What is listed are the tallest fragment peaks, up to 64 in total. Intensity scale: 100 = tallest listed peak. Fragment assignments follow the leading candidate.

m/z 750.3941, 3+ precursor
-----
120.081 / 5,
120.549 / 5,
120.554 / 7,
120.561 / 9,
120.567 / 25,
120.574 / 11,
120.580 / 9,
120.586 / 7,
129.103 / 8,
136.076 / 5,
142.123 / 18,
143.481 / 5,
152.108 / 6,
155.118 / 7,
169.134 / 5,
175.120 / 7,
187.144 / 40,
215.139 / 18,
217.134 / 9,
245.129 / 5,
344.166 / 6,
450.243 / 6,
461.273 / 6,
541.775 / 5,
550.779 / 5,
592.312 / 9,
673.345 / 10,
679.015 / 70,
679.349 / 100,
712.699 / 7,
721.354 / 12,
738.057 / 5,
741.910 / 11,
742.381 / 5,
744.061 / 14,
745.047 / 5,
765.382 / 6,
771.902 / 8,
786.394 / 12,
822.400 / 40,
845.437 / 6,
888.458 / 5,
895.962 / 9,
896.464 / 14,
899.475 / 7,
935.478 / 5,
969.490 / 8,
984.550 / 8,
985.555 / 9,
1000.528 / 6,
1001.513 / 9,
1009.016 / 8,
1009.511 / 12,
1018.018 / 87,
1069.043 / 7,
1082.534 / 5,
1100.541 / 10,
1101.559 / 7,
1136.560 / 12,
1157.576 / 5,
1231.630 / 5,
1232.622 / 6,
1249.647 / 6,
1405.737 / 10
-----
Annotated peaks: 461.273 y3 +K[+57.0215]EK; 592.312 y4 +M; 721.354 y5 +E; 822.400 y6 +T; 935.478 y7 +I; 1136.560 y9 +SN; 1249.647 y10 +I; 1405.737 y12 +GV; 771.902 y13 2+ +H; 845.437 y14 2+ +F; 895.962 y15 2+ +T; 969.490 y16 2+ +F; 1018.018 y17 2+ +P; 679.015 y17 3+; 712.699 y18 3+ +T; 215.139 b2 +IT; 1000.528 b9; 129.103 y1-H2O; 1231.630 y10-H2O; 1232.622 y10-NH3; 1009.016 y17-H2O 2+; 1009.511 y17-NH3 2+; 187.144 a2; 120.081 imm(F); 679.349 y17 3+ isotope; 896.464 y15 2+ isotope
Best match: ITPFTFHGVISNITEMK[+57.0215]EK
Certainty: low, 55%
Could also be: ITPFTFHGVISNITEMKE[+57.0215]K - very low, 20%
Positional isomers that this scan does not fully resolve.
Measured neutral mass: 2248.160 Da

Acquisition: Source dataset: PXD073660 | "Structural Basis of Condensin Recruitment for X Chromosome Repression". In terms of species, the sample is from Caenorhabditis elegans. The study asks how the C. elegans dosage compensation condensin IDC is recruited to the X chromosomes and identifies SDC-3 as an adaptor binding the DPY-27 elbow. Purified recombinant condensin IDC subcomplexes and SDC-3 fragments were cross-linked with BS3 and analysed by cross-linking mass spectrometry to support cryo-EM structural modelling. Recorded for this sample: treatment: BS3 cross-linking; dose: 0.5 mM BS3; extract: in-gel trypsin digest of cross-linked bands. The proteins underwent trypsin digestion. Measured on Orbitrap Ascend.